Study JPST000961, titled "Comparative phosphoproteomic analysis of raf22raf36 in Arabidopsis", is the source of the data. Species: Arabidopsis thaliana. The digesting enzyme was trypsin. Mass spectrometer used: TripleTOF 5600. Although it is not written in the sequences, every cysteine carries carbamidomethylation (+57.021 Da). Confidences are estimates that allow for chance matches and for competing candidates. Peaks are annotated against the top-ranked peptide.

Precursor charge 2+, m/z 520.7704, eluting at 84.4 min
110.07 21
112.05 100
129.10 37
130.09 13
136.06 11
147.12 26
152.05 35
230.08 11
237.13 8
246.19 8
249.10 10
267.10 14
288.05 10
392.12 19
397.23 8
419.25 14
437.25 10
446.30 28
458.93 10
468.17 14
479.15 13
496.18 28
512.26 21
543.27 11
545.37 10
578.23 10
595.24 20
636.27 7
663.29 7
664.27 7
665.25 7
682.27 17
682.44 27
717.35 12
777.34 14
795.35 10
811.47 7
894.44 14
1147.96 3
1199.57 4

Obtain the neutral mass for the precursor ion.
Using (m/z − 1.00728) × 2, the mass is 1039.526 Da.

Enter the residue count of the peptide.
The peptide is 9 residues long.

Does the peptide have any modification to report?
No, nothing to report.

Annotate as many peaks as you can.
y4 at 446.30, y5 at 545.37, y6 at 682.44, y7 at 811.47, b2 at 230.08, b4 at 496.18, b5 at 595.24, b6 at 682.27, b7 at 795.35, b8 at 894.44, y1-18 at 129.10, y1-17 at 130.09, y7-18(2+) at 397.23, b4-17 at 479.15, b6-18 at 664.27, b6-17 at 665.25, b7-18 at 777.34, prec-17(2+) at 512.26, internal-HVSL at 437.25, imm H at 110.07

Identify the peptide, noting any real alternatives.
NDEHVSLVK
Estimated probability: 99%

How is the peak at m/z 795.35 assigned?
Peak at m/z 795.35, assigned b7: the first 7 residues (NDEHVSL), charge 1+.

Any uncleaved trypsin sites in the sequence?
No missed sites.